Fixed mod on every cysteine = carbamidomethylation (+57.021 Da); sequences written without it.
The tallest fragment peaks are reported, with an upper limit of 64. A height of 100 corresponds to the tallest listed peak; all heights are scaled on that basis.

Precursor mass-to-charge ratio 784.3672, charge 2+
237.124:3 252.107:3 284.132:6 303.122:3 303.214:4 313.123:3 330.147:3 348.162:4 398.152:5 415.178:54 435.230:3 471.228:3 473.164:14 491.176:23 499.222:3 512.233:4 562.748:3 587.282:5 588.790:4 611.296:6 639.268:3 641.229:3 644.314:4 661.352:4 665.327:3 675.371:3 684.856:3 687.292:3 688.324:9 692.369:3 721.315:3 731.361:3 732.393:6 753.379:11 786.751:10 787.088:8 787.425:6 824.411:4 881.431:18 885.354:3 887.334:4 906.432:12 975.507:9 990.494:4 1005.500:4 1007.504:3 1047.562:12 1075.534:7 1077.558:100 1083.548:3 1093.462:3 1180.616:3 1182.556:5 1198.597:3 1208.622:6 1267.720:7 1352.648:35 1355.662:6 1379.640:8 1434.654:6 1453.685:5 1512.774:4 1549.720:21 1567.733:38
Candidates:
- GMGGGMPVGAFTASAEK, probability 90%
Modified residues: none
Error: +1.8 ppm
Bonds covered: 6 of 16
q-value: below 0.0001
Measured neutral mass: 1566.720 Da
Stretches of unproven order: G1-M2, P7-V8, F11-K17
Assigned peaks:
237.124 3 ?
252.107 3 ?
284.132 6 ?
303.122 3 ?
303.214 4 ?
313.123 3 ?
330.147 3 ?
348.162 4 ?
398.152 5 ?
415.178 54 ?
435.230 3 ?
471.228 3 ?
473.164 14 b6-H2O
491.176 23 b6
499.222 3 ?
512.233 4 ?
562.748 3 ?
587.282 5 ?
588.790 4 ?
611.296 6 ?
639.268 3 ?
641.229 3 ?
644.314 4 ?
661.352 4 ?
665.327 3 ?
675.371 3 ?
684.856 3 ?
687.292 3 b8
688.324 9 ?
692.369 3 ?
721.315 3 ?
731.361 3 ?
732.393 6 ?
753.379 11 y7
786.751 10 ?
787.088 8 ?
787.425 6 ?
824.411 4 y8
881.431 18 y9
885.354 3 ?
887.334 4 ?
906.432 12 ?
975.507 9 ?
990.494 4 ?
1005.500 4 ?
1007.504 3 ?
1047.562 12 ?
1075.534 7 ?
1077.558 100 y11
1083.548 3 ?
1093.462 3 ?
1180.616 3 ?
1182.556 5 ?
1198.597 3 ?
1208.622 6 y12
1267.720 7 ?
1352.648 35 ?
1355.662 6 ?
1379.640 8 y15
1434.654 6 ?
1453.685 5 ?
1512.774 4 ?
1549.720 21 ?
1567.733 38 ?

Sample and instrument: Species of origin: Flavobacterium johnsoniae. Protease for the digest: trypsin. The measurements were made on timsTOF Pro.